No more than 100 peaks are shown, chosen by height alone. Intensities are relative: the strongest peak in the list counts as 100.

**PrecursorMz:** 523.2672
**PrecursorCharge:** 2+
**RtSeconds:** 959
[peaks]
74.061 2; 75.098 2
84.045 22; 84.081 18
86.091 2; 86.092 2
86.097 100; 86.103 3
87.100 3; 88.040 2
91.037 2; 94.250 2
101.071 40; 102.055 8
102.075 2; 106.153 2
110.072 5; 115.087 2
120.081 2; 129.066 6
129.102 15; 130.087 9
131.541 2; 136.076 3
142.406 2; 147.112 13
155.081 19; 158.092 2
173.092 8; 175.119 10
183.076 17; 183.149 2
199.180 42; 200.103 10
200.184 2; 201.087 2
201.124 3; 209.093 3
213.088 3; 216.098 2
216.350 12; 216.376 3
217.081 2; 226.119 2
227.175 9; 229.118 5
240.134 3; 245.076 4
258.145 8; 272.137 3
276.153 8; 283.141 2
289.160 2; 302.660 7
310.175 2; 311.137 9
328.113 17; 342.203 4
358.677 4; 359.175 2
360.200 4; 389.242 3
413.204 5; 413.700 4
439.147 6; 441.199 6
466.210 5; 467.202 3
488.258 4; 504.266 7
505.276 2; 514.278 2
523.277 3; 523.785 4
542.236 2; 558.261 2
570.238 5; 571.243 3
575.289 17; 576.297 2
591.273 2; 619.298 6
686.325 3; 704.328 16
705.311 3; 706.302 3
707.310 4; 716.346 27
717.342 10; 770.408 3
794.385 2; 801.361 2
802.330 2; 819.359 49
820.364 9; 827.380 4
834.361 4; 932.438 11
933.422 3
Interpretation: ILDESQANR (confident, 99%)
Modified residues: none
Molecular formula: C42H72N14O17
Mass error: -0.1 ppm
Share of listed intensity explained: 49%
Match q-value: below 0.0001
Protein: RBR-type E3 ubiquitin transferase (EmuJ_000057300, A0A087VXH3)
Protein's organism: Echinococcus multilocularis
Measured neutral mass: 1044.520 Da
Stretches of unproven order: none
Fragment assignments: imm. L/I (86.097) | y7 (819.359) | a2 (199.180) | imm. Q (101.071) | imm. E-H2O (84.045) | y5 (575.289) | y6 (704.328) | y8 (932.438) | y1 (175.119) | b2 (227.175) | y7 isotope (820.364) | imm. E (102.055) | b3 (342.203) | y3 (360.200) | y4 (488.258) | imm. L/I isotope (87.100) | y2-NH3 (272.137) | imm. Q isotope (102.075) | y5 isotope (576.297) | y5-NH3 (558.261) | a2 isotope (200.184) | y7-NH3 (802.330) | imm. D (88.040) | y1-NH3 (158.092) | y2 (289.160)

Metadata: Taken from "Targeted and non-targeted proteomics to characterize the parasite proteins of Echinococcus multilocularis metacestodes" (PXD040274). Organism of origin: Echinococcus multilocularis. Sample conditions: material: metacestode vesicle tissue; method: nanoLC C18, Q Exactive, data-dependent label-free. Digest: trypsin. These are HCD spectra.